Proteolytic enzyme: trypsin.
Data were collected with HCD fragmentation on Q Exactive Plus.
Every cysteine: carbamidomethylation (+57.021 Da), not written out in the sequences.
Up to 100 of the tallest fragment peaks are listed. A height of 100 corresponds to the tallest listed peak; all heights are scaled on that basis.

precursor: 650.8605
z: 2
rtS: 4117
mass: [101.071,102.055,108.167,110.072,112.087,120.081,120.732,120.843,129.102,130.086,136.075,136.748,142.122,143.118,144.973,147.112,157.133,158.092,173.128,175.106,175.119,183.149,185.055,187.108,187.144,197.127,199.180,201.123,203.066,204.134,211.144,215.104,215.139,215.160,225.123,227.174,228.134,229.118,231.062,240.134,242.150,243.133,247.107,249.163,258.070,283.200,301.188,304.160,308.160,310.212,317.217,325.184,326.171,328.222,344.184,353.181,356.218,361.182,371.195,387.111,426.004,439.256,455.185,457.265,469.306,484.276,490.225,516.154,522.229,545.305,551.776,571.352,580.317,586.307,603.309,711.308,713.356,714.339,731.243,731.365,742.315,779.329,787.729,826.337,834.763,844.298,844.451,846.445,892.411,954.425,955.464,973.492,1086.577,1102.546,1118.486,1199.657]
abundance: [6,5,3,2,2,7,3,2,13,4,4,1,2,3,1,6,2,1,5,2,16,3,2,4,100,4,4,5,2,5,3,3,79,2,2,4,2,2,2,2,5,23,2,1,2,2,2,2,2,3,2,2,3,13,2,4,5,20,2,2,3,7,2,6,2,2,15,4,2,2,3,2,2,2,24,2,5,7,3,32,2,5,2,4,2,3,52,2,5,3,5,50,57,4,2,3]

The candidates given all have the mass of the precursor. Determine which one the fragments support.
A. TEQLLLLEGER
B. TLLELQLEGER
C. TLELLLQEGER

B, sequence TLLELQLEGER.

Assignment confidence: confident
What each peak is: {"immonium Q": 101.071, "immonium E": 102.055, "immonium R-NH3": 112.087, "y1-NH3": 158.092, "y1": 175.119, "a2": 187.144, "b2-H2O": 197.127, "int LL-CO": 199.180, "b2": 215.139, "int LE-H2O": 225.123, "int LL": 227.174, "int LQ": 242.150, "int LE": 243.133, "y2": 304.160, "b3-H2O": 310.212, "b3": 328.222, "int ELQ-H2O": 353.181, "int LLE": 356.218, "y3": 361.182, "int ELQ": 371.195, "b4-H2O": 439.256, "b4": 457.265, "int LELQ": 484.276, "y4": 490.225, "y5": 603.309, "y6-H2O": 713.356, "y6-NH3": 714.339, "y6": 731.365, "y7": 844.451, "y8": 973.492, "y9": 1086.577, "y10": 1199.657}